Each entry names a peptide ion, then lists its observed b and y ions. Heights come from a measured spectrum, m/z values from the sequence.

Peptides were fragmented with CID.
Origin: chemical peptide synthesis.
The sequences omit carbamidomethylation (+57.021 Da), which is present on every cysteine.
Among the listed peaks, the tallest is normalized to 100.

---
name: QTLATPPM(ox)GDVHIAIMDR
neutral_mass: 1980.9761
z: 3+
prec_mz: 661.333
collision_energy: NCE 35
ions:
- [230.114, 2, "b2"]
- [343.198, 1, "b3"]
- [414.235, 2, "b4"]
- [421.186, 1, "y3"]
- [477.763, 9, "y8++"]
- [515.282, 3, "b5"]
- [534.270, 3, "y4"]
- [535.277, 1, "y9++"]
- [563.787, 3, "y10++"]
- [605.308, 8, "y5"]
- [612.335, 5, "b6"]
- [632.803, 7, "b12++"]
- [637.305, 3, "y11++"]
- [685.831, 2, "y12++"]
- [718.392, 2, "y6"]
- [734.358, 100, "y13++"]
- [781.406, 2, "b15++"]
- [784.882, 28, "y14++"]
- [820.400, 12, "y15++"]
- [846.926, 2, "b16++"]
- [855.451, 7, "y7"]
- [856.423, 2, "b8"]
- [876.942, 22, "y16++"]
- [904.440, 3, "b17++"]
- [913.445, 1, "b9"]
- [1126.567, 3, "y10"]
- [1127.540, 2, "b11"]

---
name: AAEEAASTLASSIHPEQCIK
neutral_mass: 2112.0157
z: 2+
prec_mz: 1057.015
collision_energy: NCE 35
ions:
- [401.167, 1, "b4"]
- [420.228, 4, "y3"]
- [472.204, 3, "b5"]
- [543.241, 5, "b6"]
- [548.286, 7, "y4"]
- [630.273, 2, "b7"]
- [670.328, 2, "b14++"]
- [677.329, 7, "y5"]
- [731.321, 3, "b8"]
- [774.381, 100, "y6"]
- [783.376, 3, "b16++"]
- [785.898, 7, "y14++"]
- [821.417, 5, "y15++"]
- [844.405, 8, "b9"]
- [847.405, 1, "b17++"]
- [856.935, 8, "y16++"]
- [911.440, 53, "y7"]
- [915.442, 10, "b10"]
- [921.457, 10, "y17++"]
- [927.420, 3, "b18++"]
- [983.962, 3, "b19++"]
- [985.978, 8, "y18++"]
- [1002.474, 8, "b11"]
- [1021.497, 3, "y19++"]
- [1024.524, 29, "y8"]
- [1089.506, 1, "b12"]
- [1111.556, 32, "y9"]
- [1198.589, 53, "y10"]
- [1202.590, 1, "b13"]
- [1269.626, 55, "y11"]
- [1339.649, 86, "b14"]
- [1382.710, 29, "y12"]
- [1436.702, 2, "b15"]
- [1483.757, 14, "y13"]
- [1565.744, 9, "b16"]
- [1570.789, 18, "y14"]
- [1641.827, 10, "y15"]
- [1693.803, 6, "b17"]
- [1712.864, 1, "y16"]
- [1853.833, 2, "b18"]
- [1966.917, 3, "b19"]

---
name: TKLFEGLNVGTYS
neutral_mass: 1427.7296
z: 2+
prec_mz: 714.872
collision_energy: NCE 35
ions:
- [230.150, 6, "b2"]
- [269.113, 27, "y2"]
- [343.234, 6, "b3"]
- [370.161, 3, "y3"]
- [395.229, 3, "b7++"]
- [427.182, 16, "y4"]
- [490.302, 27, "b4"]
- [501.785, 2, "b9++"]
- [526.251, 25, "y5"]
- [580.819, 12, "b11++"]
- [619.345, 50, "b5"]
- [640.294, 83, "y6"]
- [662.351, 73, "b12++"]
- [664.348, 3, "y12++"]
- [676.366, 9, "b6"]
- [753.378, 6, "y7"]
- [789.451, 100, "b7"]
- [810.399, 22, "y8"]
- [903.493, 30, "b8"]
- [939.442, 31, "y9"]
- [1002.562, 86, "b9"]
- [1059.583, 19, "b10"]
- [1086.510, 12, "y10"]
- [1160.631, 62, "b11"]
- [1199.594, 14, "y11"]

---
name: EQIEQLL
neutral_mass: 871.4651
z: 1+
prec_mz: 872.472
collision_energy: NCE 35
ions:
- [371.193, 8, "b3"]
- [373.245, 3, "y3"]
- [500.235, 4, "b4"]
- [502.287, 4, "y4"]
- [615.371, 6, "y5"]
- [628.294, 14, "b5"]
- [741.378, 100, "b6"]
- [743.430, 2, "y6"]

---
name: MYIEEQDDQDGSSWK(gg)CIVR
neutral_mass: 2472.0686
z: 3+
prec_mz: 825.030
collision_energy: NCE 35
ions:
- [274.187, 2, "y2"]
- [295.111, 16, "b2"]
- [387.271, 2, "y3"]
- [395.224, 2, "y5++"]
- [408.195, 9, "b3"]
- [488.263, 4, "y6++"]
- [531.779, 5, "y7++"]
- [537.238, 7, "b4"]
- [547.302, 12, "y4"]
- [575.295, 3, "y8++"]
- [603.806, 10, "y9++"]
- [661.320, 7, "y10++"]
- [666.280, 7, "b5"]
- [725.349, 6, "y11++"]
- [782.862, 14, "y12++"]
- [789.440, 15, "y5"]
- [794.339, 12, "b6"]
- [840.376, 14, "y13++"]
- [904.405, 17, "y14++"]
- [909.366, 7, "b7"]
- [963.894, 5, "b15++"]
- [968.926, 18, "y15++"]
- [975.519, 4, "y6"]
- [1024.393, 23, "b8"]
- [1033.448, 76, "y16++"]
- [1062.551, 6, "y7"]
- [1089.990, 100, "y17++"]
- [1149.583, 4, "y8"]
- [1152.451, 3, "b9"]
- [1171.521, 17, "y18++"]
- [1206.605, 5, "y9"]
- [1267.478, 3, "b10"]
- [1324.500, 1, "b11"]
- [1449.690, 2, "y11"]

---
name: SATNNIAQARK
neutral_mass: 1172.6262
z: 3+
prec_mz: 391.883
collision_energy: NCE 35
ions:
- [147.113, 3, "y1"]
- [159.076, 9, "b2"]
- [251.658, 1, "y4++"]
- [260.124, 2, "b3"]
- [287.177, 2, "y5++"]
- [303.214, 1, "y2"]
- [343.719, 2, "y6++"]
- [374.251, 11, "y3"]
- [457.762, 13, "y8++"]
- [488.210, 2, "b5"]
- [502.310, 7, "y4"]
- [508.286, 100, "y9++"]
- [514.268, 8, "b10++"]
- [543.804, 6, "y10++"]
- [573.347, 2, "y5"]

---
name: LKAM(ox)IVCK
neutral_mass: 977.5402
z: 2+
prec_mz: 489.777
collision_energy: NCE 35
ions:
- [147.113, 2, "y1"]
- [242.186, 19, "b2"]
- [307.143, 11, "y2"]
- [313.223, 3, "b3"]
- [406.212, 7, "y3"]
- [433.235, 29, "y7++"]
- [460.259, 3, "b4"]
- [519.296, 4, "y4"]
- [573.343, 4, "b5"]
- [666.331, 9, "y5"]
- [672.411, 9, "b6"]
- [737.368, 100, "y6"]
- [832.442, 15, "b7"]
- [865.463, 2, "y7"]

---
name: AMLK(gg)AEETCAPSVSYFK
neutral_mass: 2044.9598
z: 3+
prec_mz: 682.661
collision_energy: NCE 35
ions:
- [203.085, 3, "b2"]
- [229.126, 1, "y3++"]
- [272.642, 2, "y4++"]
- [294.181, 4, "y2"]
- [316.169, 6, "b3"]
- [379.697, 1, "b6++"]
- [414.219, 50, "y7++"]
- [444.218, 4, "b7++"]
- [449.737, 8, "y8++"]
- [457.245, 5, "y3"]
- [494.742, 7, "b8++"]
- [529.752, 10, "y9++"]
- [544.277, 17, "y4"]
- [558.307, 16, "b4"]
- [574.757, 9, "b9++"]
- [580.276, 21, "y10++"]
- [610.276, 49, "b10++"]
- [629.344, 16, "b5"]
- [643.345, 7, "y5"]
- [644.798, 29, "y11++"]
- [658.802, 13, "b11++"]
- [702.318, 5, "b12++"]
- [709.319, 10, "y12++"]
- [730.377, 9, "y6"]
- [744.837, 25, "y13++"]
- [751.853, 5, "b13++"]
- [758.387, 10, "b6"]
- [795.369, 7, "b14++"]
- [827.430, 100, "y7"]
- [865.906, 28, "y14++"]
- [876.900, 2, "b15++"]
- [887.429, 12, "b7"]
- [898.467, 24, "y8"]
- [922.448, 55, "y15++"]
- [950.434, 4, "b16++"]
- [988.477, 6, "b8"]
- [1058.498, 8, "y9"]
- [1148.507, 4, "b9"]
- [1159.545, 1, "y10"]
- [1219.545, 13, "b10"]
- [1288.588, 1, "y11"]

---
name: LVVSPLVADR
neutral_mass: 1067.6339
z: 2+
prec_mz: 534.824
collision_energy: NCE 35
ions:
- [175.119, 4, "y1"]
- [213.160, 29, "b2"]
- [287.171, 2, "y5++"]
- [290.146, 2, "y2"]
- [312.228, 10, "b3"]
- [335.698, 9, "y6++"]
- [361.183, 5, "y3"]
- [379.214, 3, "y7++"]
- [399.260, 14, "b4"]
- [428.748, 12, "y8++"]
- [460.251, 4, "y4"]
- [478.282, 6, "y9++"]
- [496.313, 4, "b5"]
- [573.336, 5, "y5"]
- [609.397, 2, "b6"]
- [670.388, 34, "y6"]
- [708.465, 12, "b7"]
- [757.420, 39, "y7"]
- [779.503, 2, "b8"]
- [856.489, 100, "y8"]
- [894.529, 5, "b9"]